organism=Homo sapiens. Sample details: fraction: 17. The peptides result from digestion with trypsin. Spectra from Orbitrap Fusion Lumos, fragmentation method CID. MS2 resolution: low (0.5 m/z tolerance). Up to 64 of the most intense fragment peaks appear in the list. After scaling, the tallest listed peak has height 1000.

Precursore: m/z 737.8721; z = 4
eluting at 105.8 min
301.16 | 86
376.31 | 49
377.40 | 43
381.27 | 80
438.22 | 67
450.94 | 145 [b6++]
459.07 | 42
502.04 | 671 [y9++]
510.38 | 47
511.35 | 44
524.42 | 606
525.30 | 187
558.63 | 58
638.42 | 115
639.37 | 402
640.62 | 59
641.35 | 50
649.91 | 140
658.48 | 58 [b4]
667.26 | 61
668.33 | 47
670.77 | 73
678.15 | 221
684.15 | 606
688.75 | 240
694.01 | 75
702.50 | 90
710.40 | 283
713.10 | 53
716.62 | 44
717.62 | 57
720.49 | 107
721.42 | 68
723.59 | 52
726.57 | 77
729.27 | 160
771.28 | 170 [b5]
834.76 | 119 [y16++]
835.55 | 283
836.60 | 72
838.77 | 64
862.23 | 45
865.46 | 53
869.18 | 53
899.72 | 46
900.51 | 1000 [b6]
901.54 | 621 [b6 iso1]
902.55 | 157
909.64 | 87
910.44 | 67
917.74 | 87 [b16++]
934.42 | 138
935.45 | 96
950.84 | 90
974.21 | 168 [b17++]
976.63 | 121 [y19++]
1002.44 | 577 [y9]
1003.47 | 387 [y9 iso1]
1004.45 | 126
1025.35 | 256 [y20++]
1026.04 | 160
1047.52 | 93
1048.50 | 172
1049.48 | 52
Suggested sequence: [TMT6plex]-LLDSLEPPGEPGPSTNIPENDTVDGR, probability 90%
Elemental formula: C123[13C]4H203N32[15N]O47
Precursor error: -0.7 ppm
Backbone bonds with an ion: 7 of 25
Order taken from the database: L1-S4, P8-E10, P11-N16, P18-R26